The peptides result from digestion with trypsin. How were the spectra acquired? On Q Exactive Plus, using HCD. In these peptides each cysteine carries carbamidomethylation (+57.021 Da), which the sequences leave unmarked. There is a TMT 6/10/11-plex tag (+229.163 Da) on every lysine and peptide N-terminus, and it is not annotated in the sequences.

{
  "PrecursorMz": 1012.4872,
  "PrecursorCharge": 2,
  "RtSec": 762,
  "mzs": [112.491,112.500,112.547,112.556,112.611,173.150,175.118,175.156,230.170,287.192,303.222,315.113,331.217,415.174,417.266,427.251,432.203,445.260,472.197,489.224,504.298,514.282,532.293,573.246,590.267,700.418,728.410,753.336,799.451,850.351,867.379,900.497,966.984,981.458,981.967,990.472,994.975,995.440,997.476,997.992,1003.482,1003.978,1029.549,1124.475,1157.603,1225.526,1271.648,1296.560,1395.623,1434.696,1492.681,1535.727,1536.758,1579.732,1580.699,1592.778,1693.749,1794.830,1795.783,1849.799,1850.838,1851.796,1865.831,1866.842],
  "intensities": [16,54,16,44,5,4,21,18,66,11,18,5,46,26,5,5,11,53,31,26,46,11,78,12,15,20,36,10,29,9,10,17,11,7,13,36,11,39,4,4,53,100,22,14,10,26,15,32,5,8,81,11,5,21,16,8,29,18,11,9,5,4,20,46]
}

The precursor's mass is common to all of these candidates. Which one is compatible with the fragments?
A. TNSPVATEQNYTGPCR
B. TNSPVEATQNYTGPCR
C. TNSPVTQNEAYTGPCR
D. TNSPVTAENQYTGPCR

The answer is A.

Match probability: 99%
Interpreted peaks:
175.118,y(1)
432.203,y(3)
489.224,y(4)
590.267,y(5)
753.336,y(6)
867.379,y(7)
995.440,y(8)
1124.475,y(9)
1225.526,y(10)
1296.560,y(11)
1395.623,y(12)
1492.681,y(13)
1579.732,y(14)
1693.749,y(15)
331.217,b(1)
445.260,b(2)
532.293,b(3)
728.410,b(5)
799.451,b(6)
900.497,b(7)
1029.549,b(8)
1157.603,b(9)
1271.648,b(10)
1434.696,b(11)
1535.727,b(12)
1592.778,b(13)
415.174,y(3)-NH3
472.197,y(4)-NH3
573.246,y(5)-NH3
850.351,y(7)-NH3
427.251,b(2)-H2O
514.282,b(3)-H2O
303.222,a(1)
417.266,a(2)
504.298,a(3)
700.418,a(5)
1003.482,precursor-H2O++
1003.978,precursor-NH3++
315.113,internal GPC
230.170,intact tag